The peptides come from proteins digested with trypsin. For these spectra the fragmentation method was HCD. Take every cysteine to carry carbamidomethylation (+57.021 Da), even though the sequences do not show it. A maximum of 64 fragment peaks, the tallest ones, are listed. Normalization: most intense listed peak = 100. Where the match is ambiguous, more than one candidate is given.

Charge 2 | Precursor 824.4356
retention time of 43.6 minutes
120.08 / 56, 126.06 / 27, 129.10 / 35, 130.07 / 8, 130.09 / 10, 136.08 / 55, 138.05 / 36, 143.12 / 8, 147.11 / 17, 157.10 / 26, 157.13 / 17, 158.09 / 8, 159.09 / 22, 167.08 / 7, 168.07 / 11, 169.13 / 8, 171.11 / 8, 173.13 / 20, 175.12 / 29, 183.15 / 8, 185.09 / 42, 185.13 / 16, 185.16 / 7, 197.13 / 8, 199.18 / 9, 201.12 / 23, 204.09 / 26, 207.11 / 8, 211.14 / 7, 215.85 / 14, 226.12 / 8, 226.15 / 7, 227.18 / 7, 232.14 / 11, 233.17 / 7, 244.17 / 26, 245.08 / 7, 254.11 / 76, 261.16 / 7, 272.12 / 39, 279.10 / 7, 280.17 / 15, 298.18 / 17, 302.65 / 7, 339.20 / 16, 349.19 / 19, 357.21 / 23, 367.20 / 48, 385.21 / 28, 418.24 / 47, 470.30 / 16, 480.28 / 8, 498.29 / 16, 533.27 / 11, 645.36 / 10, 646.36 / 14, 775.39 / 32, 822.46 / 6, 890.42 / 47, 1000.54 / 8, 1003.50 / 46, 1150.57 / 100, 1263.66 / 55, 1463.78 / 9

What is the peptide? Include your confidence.
SPSIIFIDEIDSVGR
Estimated confidence: near certain, 99%

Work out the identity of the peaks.
120.08: F immonium
157.10: a(2)
158.09: y(1)-NH3
167.08: b(2)-H2O
173.13: internal SI-CO
175.12: y(1)
185.09: b(2)
199.18: internal II-CO
201.12: internal SI
227.18: internal II
232.14: y(2)
233.17: internal IF-CO
245.08: internal DE
254.11: b(3)-H2O
261.16: internal IF
272.12: b(3)
280.17: internal PSI-H2O
298.18: internal PSI
357.21: a(4)
367.20: b(4)-H2O
385.21: b(4)
418.24: y(4)
470.30: a(5)
480.28: b(5)-H2O
498.29: b(5)
533.27: y(5)
645.36: b(6)
646.36: y(6)
775.39: y(7)
890.42: y(8)
1003.50: y(9)
1150.57: y(10)
1263.66: y(11)
1463.78: y(13)

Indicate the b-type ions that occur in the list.
b2, b3, b4, b5 and b6.

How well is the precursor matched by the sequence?
The expected m/z is 824.4331, making the error +3.1 ppm.

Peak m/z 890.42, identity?
m/z 890.42 is labelled y(8), which refers to the last 8 residues (DEIDSVGR), charge 1+.

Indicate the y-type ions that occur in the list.
y1, y2, y4, y5, y6, y7, y8, y9, y10, y11 and y13.